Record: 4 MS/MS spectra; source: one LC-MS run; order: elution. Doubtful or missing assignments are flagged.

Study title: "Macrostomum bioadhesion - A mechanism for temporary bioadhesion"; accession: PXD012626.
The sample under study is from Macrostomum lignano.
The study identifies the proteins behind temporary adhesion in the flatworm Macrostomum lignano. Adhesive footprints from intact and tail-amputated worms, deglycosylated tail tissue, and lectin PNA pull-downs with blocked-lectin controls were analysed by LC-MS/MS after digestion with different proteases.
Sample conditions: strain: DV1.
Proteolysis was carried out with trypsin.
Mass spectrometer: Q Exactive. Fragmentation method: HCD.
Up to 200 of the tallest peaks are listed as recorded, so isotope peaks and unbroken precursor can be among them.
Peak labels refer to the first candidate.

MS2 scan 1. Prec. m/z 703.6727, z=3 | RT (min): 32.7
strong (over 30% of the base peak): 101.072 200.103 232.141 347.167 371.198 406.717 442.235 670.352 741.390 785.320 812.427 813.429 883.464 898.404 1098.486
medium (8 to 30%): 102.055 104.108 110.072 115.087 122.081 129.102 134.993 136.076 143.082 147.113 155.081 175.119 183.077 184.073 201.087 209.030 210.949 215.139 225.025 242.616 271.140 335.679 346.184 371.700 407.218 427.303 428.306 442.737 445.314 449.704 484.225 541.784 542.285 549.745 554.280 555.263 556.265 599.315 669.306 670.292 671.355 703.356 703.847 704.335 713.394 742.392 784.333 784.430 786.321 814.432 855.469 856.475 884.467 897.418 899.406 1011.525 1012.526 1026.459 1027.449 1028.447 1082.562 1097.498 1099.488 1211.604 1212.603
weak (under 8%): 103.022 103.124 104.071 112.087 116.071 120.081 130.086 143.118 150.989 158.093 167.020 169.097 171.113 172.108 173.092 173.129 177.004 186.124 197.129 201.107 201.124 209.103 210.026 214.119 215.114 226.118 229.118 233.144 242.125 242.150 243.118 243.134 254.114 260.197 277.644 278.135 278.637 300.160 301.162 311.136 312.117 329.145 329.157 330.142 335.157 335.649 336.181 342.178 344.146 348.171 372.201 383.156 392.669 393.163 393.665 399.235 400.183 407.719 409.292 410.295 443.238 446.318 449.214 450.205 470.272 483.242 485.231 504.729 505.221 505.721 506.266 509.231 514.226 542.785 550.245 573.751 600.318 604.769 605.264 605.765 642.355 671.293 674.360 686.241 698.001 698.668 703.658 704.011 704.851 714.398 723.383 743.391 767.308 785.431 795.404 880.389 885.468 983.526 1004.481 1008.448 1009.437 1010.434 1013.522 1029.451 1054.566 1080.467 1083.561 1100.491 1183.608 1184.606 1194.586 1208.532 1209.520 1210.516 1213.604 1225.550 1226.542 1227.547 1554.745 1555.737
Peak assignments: y1 = 175.119, y2 = 232.141, y3 = 347.167, y4 = 484.225, y4^2+ = 242.616, y5 = 555.263, y5^2+ = 278.135, y6 = 670.292, y6^2+ = 335.649, y7 = 785.320, y7^2+ = 393.163, y8 = 898.404, y8^2+ = 449.704, y9 = 1027.449, y9^2+ = 514.226, y10 = 1098.486, y10^2+ = 549.745, y11 = 1226.542, b3 = 399.235, b4 = 470.272, b5 = 599.315, b5^2+ = 300.160, b6 = 670.352, b6^2+ = 335.679, b7 = 741.390, b7^2+ = 371.198, b8 = 812.427, b8^2+ = 406.717, b9 = 883.464, b9^2+ = 442.235, b10 = 1011.525, b10^2+ = 506.266, b11 = 1082.562, b11^2+ = 541.784, b12 = 1211.604, b15 = 1554.745, y1-NH3 = 158.093, y2-NH3 = 215.114, y3-H2O = 329.157, y3-NH3 = 330.142, y7-H2O = 767.308, y8-H2O = 880.389, y9-H2O = 1009.437, y9-H2O^2+ = 505.221, y10-H2O = 1080.467, y11-H2O = 1208.532, y11-NH3 = 1209.520, y11-H2O^2+ = 604.769, y11-NH3^2+ = 605.264, b7-H2O = 723.383, b8-NH3 = 795.404, b12-NH3 = 1194.586, a6 = 642.355, a7 = 713.394, a8 = 784.430, a9 = 855.469, a10 = 983.526, a11 = 1054.566, a12 = 1183.608, p-NH3^3+ = 698.001, AA-CO internal = 115.087, AA internal = 143.082, AQ-CO internal = 172.108, EA-CO internal = 173.092, EA-H2O internal = 183.077, AQ internal = 200.103, EA internal = 201.087, ID-CO internal = 201.124, AH internal = 209.103, AAA internal = 214.119, LE-CO internal = 215.139, ID internal = 229.118, LE internal = 243.134, AAQ internal = 271.140, QAE-H2O internal = 311.136, QAE internal = 329.145, AAAQ internal = 342.178, IDD internal = 344.146, AQAE internal = 400.183, Q immonium = 101.072, E immonium = 102.055, H immonium = 110.072, R-NH3 immonium = 112.087, AQ internal isotope = 201.107, y2 isotope = 233.144, y4^2+ isotope = 243.118, y5^2+ isotope = 278.637, b6^2+ isotope = 336.181, y3 isotope = 348.171, b7^2+ isotope = 371.700, b7^2+ 2nd isotope = 372.201, y7^2+ isotope = 393.665, b8^2+ isotope = 407.218, b8^2+ 2nd isotope = 407.719, b9^2+ isotope = 442.737, b9^2+ 2nd isotope = 443.238, y8^2+ isotope = 450.205, y4 isotope = 485.231, y9-H2O^2+ isotope = 505.721, b11^2+ isotope = 542.285, b11^2+ 2nd isotope = 542.785, y10^2+ isotope = 550.245, y5 isotope = 556.265, b5 isotope = 600.318, y11-NH3^2+ isotope = 605.765, y6 isotope = 671.293, b6 isotope = 671.355, a7 isotope = 714.398, b7 isotope = 742.392, b7 2nd isotope = 743.391, a8 isotope = 785.431, y7 isotope = 786.321, b8 isotope = 813.429, b8 2nd isotope = 814.432, a9 isotope = 856.475, b9 isotope = 884.467, b9 2nd isotope = 885.468, y8 isotope = 899.406, y9-H2O isotope = 1010.434, b10 isotope = 1012.526, b10 2nd isotope = 1013.522, y9 isotope = 1028.447, y9 2nd isotope = 1029.451, b11 isotope = 1083.561, y10 isotope = 1099.488, y10 2nd isotope = 1100.491, a12 isotope = 1184.606, y11-NH3 isotope = 1210.516, b12 isotope = 1212.603, b12 2nd isotope = 1213.604, y11 isotope = 1227.547, b15 isotope = 1555.737
Candidates, best first:
1. RLEAEAAAAQAEIDDAHN[Deamidated]GR, probability 99%

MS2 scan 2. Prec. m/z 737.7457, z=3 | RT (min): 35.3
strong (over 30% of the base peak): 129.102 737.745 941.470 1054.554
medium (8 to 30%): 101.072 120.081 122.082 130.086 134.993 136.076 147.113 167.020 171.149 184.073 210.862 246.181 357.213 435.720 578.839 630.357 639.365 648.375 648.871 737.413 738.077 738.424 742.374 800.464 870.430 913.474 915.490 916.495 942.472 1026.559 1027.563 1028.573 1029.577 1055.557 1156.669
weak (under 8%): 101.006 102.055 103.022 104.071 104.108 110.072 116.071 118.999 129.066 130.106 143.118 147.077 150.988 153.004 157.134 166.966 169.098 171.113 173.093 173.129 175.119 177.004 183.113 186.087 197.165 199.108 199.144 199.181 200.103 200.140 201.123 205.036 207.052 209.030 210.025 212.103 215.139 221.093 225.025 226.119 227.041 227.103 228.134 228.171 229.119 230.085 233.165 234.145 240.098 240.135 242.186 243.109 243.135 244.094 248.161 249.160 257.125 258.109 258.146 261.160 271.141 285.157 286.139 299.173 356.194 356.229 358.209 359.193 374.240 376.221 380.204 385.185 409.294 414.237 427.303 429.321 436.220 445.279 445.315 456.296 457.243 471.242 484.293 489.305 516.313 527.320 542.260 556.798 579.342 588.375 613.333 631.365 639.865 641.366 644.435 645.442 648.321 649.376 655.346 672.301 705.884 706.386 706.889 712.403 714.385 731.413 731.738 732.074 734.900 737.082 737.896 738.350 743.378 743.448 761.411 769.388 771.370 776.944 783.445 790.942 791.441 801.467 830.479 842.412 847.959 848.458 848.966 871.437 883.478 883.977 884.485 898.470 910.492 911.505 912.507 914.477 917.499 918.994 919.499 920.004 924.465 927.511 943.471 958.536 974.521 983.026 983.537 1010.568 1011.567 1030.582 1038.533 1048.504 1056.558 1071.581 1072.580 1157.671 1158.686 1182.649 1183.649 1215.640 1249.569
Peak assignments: y1 = 147.113, y2 = 246.181, y3 = 374.240, y4 = 445.279, y5 = 516.313, y6 = 630.357, y7 = 743.448, y8 = 800.464, y9 = 915.490, y10 = 1028.573, y11 = 1156.669, y11^2+ = 578.839, b2 = 199.144, b4 = 484.293, b5 = 613.333, b6 = 742.374, b7 = 870.430, b7^2+ = 435.720, b8 = 941.470, b8^2+ = 471.242, b9 = 1054.554, b10 = 1182.649, b11^2+ = 648.375, b12^2+ = 705.884, b14^2+ = 790.942, b15^2+ = 847.959, b16^2+ = 883.478, b17^2+ = 918.994, b18^2+ = 983.026, y1-H2O = 129.102, y1-NH3 = 130.086, y2-H2O = 228.171, y3-H2O = 356.229, y3-NH3 = 357.213, y9-NH3 = 898.470, y10-H2O = 1010.568, b11-H2O^2+ = 639.365, a2 = 171.149, a4 = 456.296, a8 = 913.474, a9 = 1026.559, p-H2O^3+ = 731.413, p-NH3^3+ = 731.738, p^3+ = 737.413, GL-CO internal = 143.118, GL internal = 171.113, NA internal = 186.087, QA internal = 200.103, LN-CO internal = 200.140, VE-CO internal = 201.123, LN internal = 228.134, VE internal = 229.119, EQ-H2O internal = 240.098, IK internal = 242.186, NAA internal = 257.125, EQ internal = 258.109, AAQ internal = 271.141, GLN internal = 285.157, LDG internal = 286.139, LNA internal = 299.173, GLNA internal = 356.194, NAAQ internal = 385.185, KLDG internal = 414.237, Q immonium = 101.072, E immonium = 102.055, y1-H2O isotope = 130.106, b7^2+ isotope = 436.220, y11^2+ isotope = 579.342, y6 isotope = 631.365, b11-H2O^2+ isotope = 639.865, b11^2+ isotope = 648.871, b11^2+ 2nd isotope = 649.376, b12^2+ isotope = 706.386, b12^2+ 2nd isotope = 706.889, p-NH3^3+ isotope = 732.074, p^3+ isotope = 737.745, p^3+ 2nd isotope = 738.077, b6 isotope = 743.378, b14^2+ isotope = 791.441, y8 isotope = 801.467, b15^2+ isotope = 848.458, b15^2+ 2nd isotope = 848.966, b7 isotope = 871.437, b16^2+ isotope = 883.977, b16^2+ 2nd isotope = 884.485, a8 isotope = 914.477, y9 isotope = 916.495, y9 2nd isotope = 917.499, b17^2+ isotope = 919.499, b17^2+ 2nd isotope = 920.004, b8 isotope = 942.472, b8 2nd isotope = 943.471, y10-H2O isotope = 1011.567, a9 isotope = 1027.563, y10 isotope = 1029.577, y10 2nd isotope = 1030.582, b9 isotope = 1055.557, b9 2nd isotope = 1056.558, y11 isotope = 1157.671, b10 isotope = 1183.649
Candidates, best first:
1. VVEREEQAIKLDGLNAAQVK isolated at M+1, probability 99%

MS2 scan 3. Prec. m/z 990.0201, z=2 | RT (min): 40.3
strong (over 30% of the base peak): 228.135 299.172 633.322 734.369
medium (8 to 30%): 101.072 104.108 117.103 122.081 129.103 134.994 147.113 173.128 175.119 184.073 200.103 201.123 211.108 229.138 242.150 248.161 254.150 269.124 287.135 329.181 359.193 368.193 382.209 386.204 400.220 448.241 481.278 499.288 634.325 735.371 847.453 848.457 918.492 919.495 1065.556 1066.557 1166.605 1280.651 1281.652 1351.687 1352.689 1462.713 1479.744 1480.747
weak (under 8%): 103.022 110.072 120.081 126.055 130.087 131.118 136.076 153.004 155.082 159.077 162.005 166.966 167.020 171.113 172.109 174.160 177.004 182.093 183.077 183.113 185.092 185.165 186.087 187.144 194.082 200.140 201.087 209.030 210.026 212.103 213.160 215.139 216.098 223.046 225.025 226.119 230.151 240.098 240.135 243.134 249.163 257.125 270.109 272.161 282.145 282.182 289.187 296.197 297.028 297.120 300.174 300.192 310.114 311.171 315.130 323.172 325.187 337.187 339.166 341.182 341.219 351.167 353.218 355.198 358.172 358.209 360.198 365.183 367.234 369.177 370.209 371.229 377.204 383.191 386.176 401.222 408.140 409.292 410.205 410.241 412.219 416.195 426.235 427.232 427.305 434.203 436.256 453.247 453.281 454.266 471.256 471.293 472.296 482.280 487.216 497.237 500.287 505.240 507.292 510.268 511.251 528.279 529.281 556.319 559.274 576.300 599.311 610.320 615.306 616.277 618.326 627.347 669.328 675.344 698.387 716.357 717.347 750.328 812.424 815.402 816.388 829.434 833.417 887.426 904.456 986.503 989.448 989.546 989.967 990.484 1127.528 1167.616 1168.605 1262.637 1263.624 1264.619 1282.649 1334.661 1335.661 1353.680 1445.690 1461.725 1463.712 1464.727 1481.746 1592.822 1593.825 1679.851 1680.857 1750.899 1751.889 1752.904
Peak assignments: y1 = 147.113, y2 = 248.161, y3 = 377.204, y4 = 448.241, y5 = 576.300, y6 = 633.322, y7 = 734.369, y8 = 847.453, y9 = 918.492, y10 = 1065.556, y11 = 1166.605, y12 = 1280.651, y13 = 1351.687, y14 = 1479.744, y15 = 1592.822, y16 = 1679.851, y17 = 1750.899, b2 = 228.135, b3 = 299.172, b4 = 386.204, b5 = 499.288, b6 = 627.347, b7 = 698.387, b8 = 812.424, y1-H2O = 129.103, y1-NH3 = 130.087, y2-H2O = 230.151, y3-H2O = 359.193, y5-NH3 = 559.274, y6-H2O = 615.306, y7-H2O = 716.357, y7-NH3 = 717.347, y12-H2O = 1262.637, y12-NH3 = 1263.624, y13-NH3 = 1334.661, y14-H2O = 1461.725, y14-NH3 = 1462.713, b2-NH3 = 211.108, b3-NH3 = 282.145, b4-H2O = 368.193, b4-NH3 = 369.177, b5-H2O = 481.278, b6-NH3 = 610.320, a2 = 200.140, a4 = 358.209, a5 = 471.293, AS internal = 159.077, QA-CO internal = 172.109, SL-CO internal = 173.128, AE-H2O internal = 183.077, SL-H2O internal = 183.113, AN internal = 186.087, IT-CO internal = 187.144, QA internal = 200.103, AE internal = 201.087, SL internal = 201.123, IT internal = 215.139, NT internal = 216.098, LQ internal = 242.150, ASL-H2O internal = 254.150, GQA internal = 257.125, QAS-H2O internal = 269.124, ASL internal = 272.161, QAS internal = 287.135, SLQ-H2O internal = 311.171, SLQ internal = 329.181, TGQA internal = 358.172, QASL internal = 400.220, LQAN internal = 427.232, ANTF internal = 434.203, Q immonium = 101.072, F immonium = 120.081, b2 isotope = 229.138, y2 isotope = 249.163, b3 isotope = 300.174, y3-H2O isotope = 360.198, QASL internal isotope = 401.222, a5 isotope = 472.296, b5-H2O isotope = 482.280, b5 isotope = 500.287, y6 isotope = 634.325, y7 isotope = 735.371, y8 isotope = 848.457, y9 isotope = 919.495, y10 isotope = 1066.557, y11 isotope = 1167.616, y12-NH3 isotope = 1264.619, y12 isotope = 1281.652, y12 2nd isotope = 1282.649, y13-NH3 isotope = 1335.661, y13 isotope = 1352.689, y14-NH3 isotope = 1463.712, y14-NH3 2nd isotope = 1464.727, y14 isotope = 1480.747, y14 2nd isotope = 1481.746, y15 isotope = 1593.825, y16 isotope = 1680.857, y17 isotope = 1751.889, y17 2nd isotope = 1752.904
Candidates, best first:
1. VQASLQANTFAITGQAETK isolated at M+1, probability 99%

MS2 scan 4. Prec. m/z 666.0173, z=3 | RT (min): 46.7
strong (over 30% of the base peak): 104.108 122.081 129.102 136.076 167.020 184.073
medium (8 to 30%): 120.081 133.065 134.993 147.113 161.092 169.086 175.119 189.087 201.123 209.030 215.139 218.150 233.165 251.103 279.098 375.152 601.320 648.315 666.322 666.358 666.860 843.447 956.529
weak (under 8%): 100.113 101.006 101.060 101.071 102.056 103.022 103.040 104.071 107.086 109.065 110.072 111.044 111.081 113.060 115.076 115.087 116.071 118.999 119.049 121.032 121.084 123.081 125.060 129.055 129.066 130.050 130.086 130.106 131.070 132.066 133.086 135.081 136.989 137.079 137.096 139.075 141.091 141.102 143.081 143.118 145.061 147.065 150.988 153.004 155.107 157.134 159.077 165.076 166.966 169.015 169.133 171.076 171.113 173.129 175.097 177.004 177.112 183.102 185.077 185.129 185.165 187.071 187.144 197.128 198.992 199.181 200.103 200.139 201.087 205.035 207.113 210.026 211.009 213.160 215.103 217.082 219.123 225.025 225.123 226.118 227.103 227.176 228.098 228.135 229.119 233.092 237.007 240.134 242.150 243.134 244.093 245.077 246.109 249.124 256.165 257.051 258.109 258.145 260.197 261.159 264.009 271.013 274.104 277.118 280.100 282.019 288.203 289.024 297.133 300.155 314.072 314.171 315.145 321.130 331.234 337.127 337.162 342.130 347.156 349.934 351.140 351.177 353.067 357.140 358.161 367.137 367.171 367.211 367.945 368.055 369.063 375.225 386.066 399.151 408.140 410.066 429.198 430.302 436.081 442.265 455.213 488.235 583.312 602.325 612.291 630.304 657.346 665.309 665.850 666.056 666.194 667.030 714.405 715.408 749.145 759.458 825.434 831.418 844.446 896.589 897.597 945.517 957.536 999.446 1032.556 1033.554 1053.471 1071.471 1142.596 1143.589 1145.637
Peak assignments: y1 = 147.113, y2 = 218.150, y3 = 331.234, y4 = 430.302, y7 = 759.458, y9 = 945.517, y10 = 1032.556, y11 = 1145.637, b2 = 279.098, b3 = 408.140, y1-H2O = 129.102, y1-NH3 = 130.086, y2-H2O = 200.139, y2-NH3 = 201.123, a2 = 251.103, E immonium = 102.056, Y immonium = 136.076, y1-H2O isotope = 130.106, Y immonium isotope = 137.079, b2 isotope = 280.100, y10 isotope = 1033.554
Candidates, best first:
1. YDELAEKLSGETDLVIAK isolated at M+2, probability 80%